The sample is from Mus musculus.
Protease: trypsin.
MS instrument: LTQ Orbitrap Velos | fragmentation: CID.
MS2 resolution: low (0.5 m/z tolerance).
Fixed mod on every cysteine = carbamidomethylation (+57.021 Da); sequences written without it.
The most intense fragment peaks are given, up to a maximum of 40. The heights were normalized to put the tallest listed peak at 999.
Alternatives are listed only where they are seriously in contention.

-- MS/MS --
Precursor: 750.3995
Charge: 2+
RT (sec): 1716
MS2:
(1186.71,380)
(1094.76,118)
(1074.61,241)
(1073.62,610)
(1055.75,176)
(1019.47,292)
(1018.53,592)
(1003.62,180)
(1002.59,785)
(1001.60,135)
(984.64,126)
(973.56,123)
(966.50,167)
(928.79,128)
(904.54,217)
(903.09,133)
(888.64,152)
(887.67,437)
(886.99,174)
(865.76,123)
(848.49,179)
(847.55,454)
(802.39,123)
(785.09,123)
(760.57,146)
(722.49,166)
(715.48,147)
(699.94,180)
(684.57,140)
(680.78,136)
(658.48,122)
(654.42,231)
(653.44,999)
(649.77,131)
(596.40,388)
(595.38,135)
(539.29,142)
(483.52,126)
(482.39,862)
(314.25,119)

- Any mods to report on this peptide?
  Yes; a heavy SILAC label on R14.

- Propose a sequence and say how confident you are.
  ALEIADFSGNPLSR[Label:13C(6)15N(4)] (0.99)

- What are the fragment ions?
  653.44 is y6+ | 482.39 is y4+ | 1002.59 is y9+ | 1073.62 is y10+ | 1018.53 is b10+ | 847.55 is b8+ | 887.67 is y8+ | 596.40 is y5+ | 1186.71 is y11+ | 1019.47 is b10+ iso1 | 1074.61 is y10+ iso1 | 654.42 is y6+ iso1 | 904.54 is b9+ | 1003.62 is y9+ iso1 | 848.49 is b8+ iso1 | 722.49 is y7-H2O+ | 888.64 is y8+ iso1 | 760.57 is b7+ | 595.38 is b6-H2O+ | 1001.60 is b10-NH3+ | 483.52 is y4+ iso1 | 658.48 is y12++ | 314.25 is b3+

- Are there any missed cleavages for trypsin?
  No missed cleavages.

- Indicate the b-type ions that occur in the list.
  b3, b7, b8, b9 and b10.

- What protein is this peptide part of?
  Protein scribble homolog (Scrib, Q80U72), residues 106 to 119.